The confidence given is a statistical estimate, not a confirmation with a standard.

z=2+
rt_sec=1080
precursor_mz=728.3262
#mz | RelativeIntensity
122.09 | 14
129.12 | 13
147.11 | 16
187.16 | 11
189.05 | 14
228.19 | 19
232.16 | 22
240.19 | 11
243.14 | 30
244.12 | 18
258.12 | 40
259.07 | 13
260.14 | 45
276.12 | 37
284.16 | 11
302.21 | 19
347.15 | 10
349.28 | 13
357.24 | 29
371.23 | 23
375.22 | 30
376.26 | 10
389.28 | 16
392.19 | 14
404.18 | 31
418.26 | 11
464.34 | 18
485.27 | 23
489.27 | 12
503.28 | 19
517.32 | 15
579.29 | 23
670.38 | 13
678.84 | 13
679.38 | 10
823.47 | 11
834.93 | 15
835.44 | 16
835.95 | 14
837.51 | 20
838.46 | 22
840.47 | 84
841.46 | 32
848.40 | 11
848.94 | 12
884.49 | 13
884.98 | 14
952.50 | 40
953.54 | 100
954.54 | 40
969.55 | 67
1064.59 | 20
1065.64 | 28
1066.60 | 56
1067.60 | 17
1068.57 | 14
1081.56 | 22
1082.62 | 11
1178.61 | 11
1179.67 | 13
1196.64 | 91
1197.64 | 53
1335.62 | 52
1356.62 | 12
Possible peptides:
#1 VC(cam)DQLNFDDTTK	0.99
PTMs: carbamidomethylation on C2
Elemental formula: C60H94N16O24S
Monoisotopic mass: 1454.6348 Da
Bonds covered: 9 of 11
Precursor neutral mass: 1454.638 Da
Peak assignments: y1-H2O (129.12), y1 (147.11), a2 (232.16), b2 (260.14), a3 (347.15), y3 (349.28), b3-H2O (357.24), b3 (375.22), b3 13C (376.26), y4 (464.34), b4-H2O (485.27), b4 (503.28), y5 (579.29), y11²⁺ (678.84), y7 (840.47), y7 13C (841.46), y8 (953.54), y8 13C (954.54), y9-NH3 (1064.59), y9 (1081.56), y9 13C (1082.62), y10-H2O (1178.61), y10 (1196.64), y10 13C (1197.64), y11 (1356.62)

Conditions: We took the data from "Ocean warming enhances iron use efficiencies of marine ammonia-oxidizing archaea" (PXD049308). Sample organism: Nitrosopumilus maritimus SCM1. Recorded for this sample: strain: SCM1; material: whole cells; medium: trace metal clean medium with 1 mM ammonia. Proteolytic enzyme: trypsin. Mass spectrometer: Orbitrap Fusion. Fragment m/z values are accurate only to about 0.5.